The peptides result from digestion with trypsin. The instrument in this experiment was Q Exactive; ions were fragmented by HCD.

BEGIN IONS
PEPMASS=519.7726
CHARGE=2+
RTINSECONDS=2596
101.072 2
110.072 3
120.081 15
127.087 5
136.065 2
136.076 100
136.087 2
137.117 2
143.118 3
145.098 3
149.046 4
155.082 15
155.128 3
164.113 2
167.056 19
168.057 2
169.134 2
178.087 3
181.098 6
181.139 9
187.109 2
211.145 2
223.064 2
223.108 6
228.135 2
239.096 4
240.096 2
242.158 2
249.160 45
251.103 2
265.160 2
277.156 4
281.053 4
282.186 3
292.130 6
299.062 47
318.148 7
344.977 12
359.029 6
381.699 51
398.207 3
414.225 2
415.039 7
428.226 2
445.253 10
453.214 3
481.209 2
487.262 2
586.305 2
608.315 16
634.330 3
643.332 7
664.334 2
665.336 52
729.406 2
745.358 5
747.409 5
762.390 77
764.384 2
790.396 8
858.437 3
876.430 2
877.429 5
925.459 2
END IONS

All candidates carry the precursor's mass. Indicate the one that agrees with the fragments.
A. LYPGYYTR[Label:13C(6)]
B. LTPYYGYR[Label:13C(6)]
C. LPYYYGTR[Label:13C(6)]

A, peptide LYPGYYTR[Label:13C(6)]. Matched b and y ions stand at 9 for A, 2 for B and 5 for C.

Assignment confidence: very high
Matched peaks:
- 136.08: imm. Y
- 762.39: y6
- 665.34: y5
- 381.70: y6(2+)
- 249.16: a2
- 608.32: y4
- 155.08: internal PG
- 445.25: y3
- 181.14: y1
- 318.15: internal YPG
- 127.09: internal PG-CO
- 745.36: y6-NH3
- 277.16: b2
- 282.19: y2
- 265.16: y2-NH3
- 481.21: internal YPGY
- 925.46: y7
- 428.23: y3-NH3
- 164.11: y1-NH3